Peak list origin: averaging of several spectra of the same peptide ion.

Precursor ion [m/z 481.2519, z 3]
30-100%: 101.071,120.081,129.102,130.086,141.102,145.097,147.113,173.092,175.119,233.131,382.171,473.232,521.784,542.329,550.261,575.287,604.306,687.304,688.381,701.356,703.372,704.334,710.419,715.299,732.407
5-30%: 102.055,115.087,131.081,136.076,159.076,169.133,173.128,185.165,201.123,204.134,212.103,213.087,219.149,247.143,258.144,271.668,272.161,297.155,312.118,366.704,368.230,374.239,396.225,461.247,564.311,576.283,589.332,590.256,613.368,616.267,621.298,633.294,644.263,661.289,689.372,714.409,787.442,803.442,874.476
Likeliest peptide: QEAAPAAAPAPAAGVK plus a sodium ion in place of a proton (+21.982 Da), site not determined, probability 90%
Organism: Escherichia coli
Fragment assignments:
| m/z | ion |
|---|---|
| 101.071 | a1 |
| 102.055 | E immonium |
| 312.118 | b3-NH3 |
| 366.704 | y8^2 |
| 382.171 | b4-H2O |
| 396.225 | y4 |
| 521.784 | y12^2 |
| 550.261 | b6-H2O |
| 564.311 | y6 |
| 621.298 | b7-H2O |
| 732.407 | y8 |
| 803.442 | y9 |
| 874.476 | y10 |

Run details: Taxon: Escherichia coli. Fragmented using HCD.